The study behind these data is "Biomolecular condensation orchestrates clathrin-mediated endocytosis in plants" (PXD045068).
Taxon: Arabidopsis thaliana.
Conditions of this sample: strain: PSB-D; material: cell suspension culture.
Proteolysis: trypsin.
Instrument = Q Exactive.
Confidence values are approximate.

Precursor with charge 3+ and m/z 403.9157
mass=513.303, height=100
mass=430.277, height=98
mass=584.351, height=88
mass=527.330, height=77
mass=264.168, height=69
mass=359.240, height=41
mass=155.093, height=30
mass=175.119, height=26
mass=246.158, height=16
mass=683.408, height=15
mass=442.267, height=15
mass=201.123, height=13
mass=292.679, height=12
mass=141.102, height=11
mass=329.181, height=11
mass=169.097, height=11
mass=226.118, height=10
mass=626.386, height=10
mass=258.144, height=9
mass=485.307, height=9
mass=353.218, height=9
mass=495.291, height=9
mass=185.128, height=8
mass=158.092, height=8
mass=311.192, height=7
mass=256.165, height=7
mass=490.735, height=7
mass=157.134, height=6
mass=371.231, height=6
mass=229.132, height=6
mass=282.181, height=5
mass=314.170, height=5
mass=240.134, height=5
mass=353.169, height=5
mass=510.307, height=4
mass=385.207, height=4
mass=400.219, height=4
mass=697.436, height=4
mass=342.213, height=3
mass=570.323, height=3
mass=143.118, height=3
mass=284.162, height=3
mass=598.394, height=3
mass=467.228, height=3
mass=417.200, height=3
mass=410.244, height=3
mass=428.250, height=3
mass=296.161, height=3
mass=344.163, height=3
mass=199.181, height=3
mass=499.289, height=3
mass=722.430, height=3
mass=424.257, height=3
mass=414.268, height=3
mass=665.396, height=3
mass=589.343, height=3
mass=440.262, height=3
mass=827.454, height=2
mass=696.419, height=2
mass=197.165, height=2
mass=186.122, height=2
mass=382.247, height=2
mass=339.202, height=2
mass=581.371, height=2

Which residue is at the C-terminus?
The residue is arginine (R).

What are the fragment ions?
| m/z | ion |
|---|---|
| 141.102 | int. PA-CO |
| 157.134 | int. LA-CO |
| 158.092 | y1-NH3 |
| 169.097 | int. PA |
| 175.119 | y1 |
| 185.128 | int. LA |
| 226.118 | int. GPA |
| 229.132 | y2-NH3 |
| 240.134 | b2-H2O |
| 246.158 | y2 |
| 256.165 | int. LAA |
| 258.144 | b2 |
| 264.168 | y5^2 |
| 282.181 | int. PAL |
| 292.679 | y6^2 |
| 296.161 | int. ELA-H2O |
| 314.170 | int. ELA |
| 339.202 | int. AIGP |
| 353.218 | b3-H2O |
| 359.240 | y3 |
| 371.231 | b3 |
| 385.207 | int. ELAA |
| 414.268 | a4 |
| 424.257 | b4-H2O |
| 430.277 | y4 |
| 442.267 | b4 |
| 485.307 | a5 |
| 495.291 | b5-H2O |
| 510.307 | y5-NH3 |
| 513.303 | b5 |
| 527.330 | y5 |
| 584.351 | y6 |
| 598.394 | a6 |
| 626.386 | b6 |
| 665.396 | b7-H2O |
| 683.408 | b7 |
| 697.436 | y7 |

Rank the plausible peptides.
1. KELAAIGPALAR	0.99